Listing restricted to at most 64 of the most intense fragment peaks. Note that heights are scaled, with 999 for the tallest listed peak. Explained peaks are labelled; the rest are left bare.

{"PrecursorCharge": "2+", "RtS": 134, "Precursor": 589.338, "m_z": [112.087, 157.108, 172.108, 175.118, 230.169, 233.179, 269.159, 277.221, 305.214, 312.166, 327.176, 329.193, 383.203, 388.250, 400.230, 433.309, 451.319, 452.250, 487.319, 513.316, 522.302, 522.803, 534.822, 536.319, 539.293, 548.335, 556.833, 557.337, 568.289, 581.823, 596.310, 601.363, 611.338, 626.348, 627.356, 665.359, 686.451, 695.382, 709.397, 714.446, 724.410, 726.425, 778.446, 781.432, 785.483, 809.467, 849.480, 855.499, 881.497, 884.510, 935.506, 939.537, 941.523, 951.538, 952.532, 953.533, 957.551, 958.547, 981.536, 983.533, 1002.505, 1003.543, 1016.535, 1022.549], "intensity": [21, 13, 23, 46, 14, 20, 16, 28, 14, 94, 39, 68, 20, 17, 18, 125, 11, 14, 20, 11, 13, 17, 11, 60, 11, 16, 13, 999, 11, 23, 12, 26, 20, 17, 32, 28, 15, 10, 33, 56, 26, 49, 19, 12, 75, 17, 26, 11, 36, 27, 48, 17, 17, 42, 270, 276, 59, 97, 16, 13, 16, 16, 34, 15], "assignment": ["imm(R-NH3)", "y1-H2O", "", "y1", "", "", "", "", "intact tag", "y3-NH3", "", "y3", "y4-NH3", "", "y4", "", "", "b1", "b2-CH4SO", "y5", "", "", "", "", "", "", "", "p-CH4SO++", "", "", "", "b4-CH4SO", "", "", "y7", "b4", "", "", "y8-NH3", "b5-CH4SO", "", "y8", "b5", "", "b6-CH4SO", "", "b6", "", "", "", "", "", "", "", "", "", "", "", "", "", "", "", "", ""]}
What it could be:
#1 [TMTpro]-M[Oxidation]VGGLAPGR: good
Chemical formula: C44[13C]7H89N13[15N]2O14S | Calculated mass: 1176.6610 Da | Intensity explained: 51% | Backbone bonds with an ion: 6 of 8 | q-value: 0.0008 | Taxon: Homo sapiens | Neutral mass: 1176.661 Da | Cleavage: one end was not made by the enzyme

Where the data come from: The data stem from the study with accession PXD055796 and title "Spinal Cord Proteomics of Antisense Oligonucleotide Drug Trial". Sample origin: Homo sapiens. Sample conditions: run type: fraction series; material: spinal cord tissue; extract: high-pH reversed-phase peptide fraction; fraction: 05. The digesting enzyme was trypsin. The mass spectrometer used was Orbitrap Astral, with HCD as the fragmentation method.